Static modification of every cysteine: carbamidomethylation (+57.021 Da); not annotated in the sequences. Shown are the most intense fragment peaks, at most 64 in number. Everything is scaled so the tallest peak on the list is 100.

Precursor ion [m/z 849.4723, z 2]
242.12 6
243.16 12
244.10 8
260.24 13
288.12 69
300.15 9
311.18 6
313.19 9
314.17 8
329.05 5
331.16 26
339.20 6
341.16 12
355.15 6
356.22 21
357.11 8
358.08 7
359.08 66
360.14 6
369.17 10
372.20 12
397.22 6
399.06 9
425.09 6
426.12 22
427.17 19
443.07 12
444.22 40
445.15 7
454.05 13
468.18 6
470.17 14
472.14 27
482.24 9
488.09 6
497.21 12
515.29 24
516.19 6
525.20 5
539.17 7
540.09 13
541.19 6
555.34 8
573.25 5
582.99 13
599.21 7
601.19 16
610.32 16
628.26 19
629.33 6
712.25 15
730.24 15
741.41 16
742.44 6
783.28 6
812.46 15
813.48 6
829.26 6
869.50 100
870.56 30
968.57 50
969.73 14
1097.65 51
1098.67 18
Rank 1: DGDALEEVGAIIALALK (99%)
Formula: C75H128N18O26 | Monoisotopic mass: 1696.9247 Da | Mass error: +3.1 ppm | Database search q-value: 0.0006 | Source protein: Serine hydroxymethyltransferase (glyA, P39148) | Residues: 369-385 | Organism: Bacillus subtilis | Residues whose order the peaks leave open: D1-D3, L16-K17
Explained peaks: 869.50 [y(9)], 288.12 [b(3)], 359.08 [b(4)], 1097.65 [y(11)], 968.57 [y(10)], 444.22 [y(4)], 870.56 [y(9) iso1], 472.14 [b(5)], 331.16 [y(3)], 515.29 [y(5)], 628.26 [y(6)], 1098.67 [y(11) iso1], 741.41 [y(7)], 610.32 [y(6)-H2O], 601.19 [b(6)], 730.24 [b(7)], 712.25 [b(7)-H2O], 812.46 [y(8)], 969.73 [y(10) iso1], 454.05 [b(5)-H2O], 260.24 [y(2)], 243.16 [y(2)-NH3], 497.21 [y(5)-H2O], 341.16 [b(4)-H2O], 313.19 [y(3)-H2O], 445.15 [y(4) iso1], 516.19 [y(5) iso1], 829.26 [b(8)], 742.44 [y(7) iso1], 813.48 [y(8) iso1], 629.33 [y(6) iso1], 360.14 [b(4) iso1], 242.12 [y(2)-H2O], 573.25 [a(6)]

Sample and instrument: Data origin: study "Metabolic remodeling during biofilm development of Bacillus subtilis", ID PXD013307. The specimen is from Bacillus subtilis subsp. subtilis NCIB 3610 = ATCC 6051 = DSM 10. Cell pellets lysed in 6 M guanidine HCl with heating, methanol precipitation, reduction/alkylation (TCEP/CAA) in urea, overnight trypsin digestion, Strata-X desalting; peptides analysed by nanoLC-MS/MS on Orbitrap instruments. Sample details: strain: NCIB 3610; material: pellicle biofilm cells; time: 28 h. Cleaved with trypsin. Precursor fragmentation: HCD. Fragment m/z values are accurate only to about 0.5.